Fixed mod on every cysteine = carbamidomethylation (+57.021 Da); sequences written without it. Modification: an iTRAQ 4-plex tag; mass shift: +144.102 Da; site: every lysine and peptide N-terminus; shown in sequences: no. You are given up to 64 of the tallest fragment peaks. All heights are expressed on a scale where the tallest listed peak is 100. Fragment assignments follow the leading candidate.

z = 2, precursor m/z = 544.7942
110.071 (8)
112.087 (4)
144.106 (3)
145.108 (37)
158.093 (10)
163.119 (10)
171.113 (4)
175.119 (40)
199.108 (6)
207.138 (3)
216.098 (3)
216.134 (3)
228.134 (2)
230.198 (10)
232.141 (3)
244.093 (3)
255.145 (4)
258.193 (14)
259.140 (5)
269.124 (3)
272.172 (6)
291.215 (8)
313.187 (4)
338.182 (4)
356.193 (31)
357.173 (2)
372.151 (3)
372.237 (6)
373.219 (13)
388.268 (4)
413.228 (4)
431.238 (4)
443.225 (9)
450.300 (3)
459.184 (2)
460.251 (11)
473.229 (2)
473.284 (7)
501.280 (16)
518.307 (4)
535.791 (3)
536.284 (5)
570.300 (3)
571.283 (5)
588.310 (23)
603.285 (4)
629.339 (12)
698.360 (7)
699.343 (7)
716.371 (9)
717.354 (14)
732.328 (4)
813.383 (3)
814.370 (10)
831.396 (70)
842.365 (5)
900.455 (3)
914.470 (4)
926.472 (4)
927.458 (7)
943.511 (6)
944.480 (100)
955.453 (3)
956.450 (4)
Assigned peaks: 175.12 y1 +R, 373.22 y3 +PT, 460.25 y4 +S, 588.31 y5 +Q, 717.35 y6 +E, 831.40 y7 +N, 258.19 b1 +L, 372.24 b2 +N, 501.28 b3 +E, 629.34 b4 +Q, 716.37 b5 +S, 914.47 b7 +PT, 158.09 y1-NH3, 259.14 y2-NH3, 356.19 y3-NH3, 443.23 y4-NH3, 570.30 y5-H2O, 571.28 y5-NH3, 813.38 y7-H2O, 814.37 y7-NH3, 698.36 b5-H2O, 699.34 b5-NH3, 230.20 a1, 473.28 a3, 535.79 precursor-H2O²⁺, 536.28 precursor-NH3²⁺, 171.11 internal PT-CO, 199.11 internal PT, 216.10 internal QS, 244.09 internal NE, 372.15 internal NEQ, 459.18 internal NEQS, 112.09 Imm-R-NH3, 145.11 cleaved tag
Shortlist:
1) LNEQSPTR, probability 0.99
Chemical formula: C42[13C]3H77N14[15N]O16; Calculated monoisotopic mass: 1087.5744 Da; Cleavages seen: 6 of 7; From protein: Vesicle-trafficking protein SEC22b (Sec22b, O08547); Taxon: Mus musculus; Neutral mass: 1087.574 Da

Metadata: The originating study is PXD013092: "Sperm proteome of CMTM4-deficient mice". Taxonomy: Mus musculus. Sample details: material: sperm; itraq mix: Cmtm4 knockout and wild type. Proteins were subjected to digestion with trypsin. The peptides were measured on Q Exactive.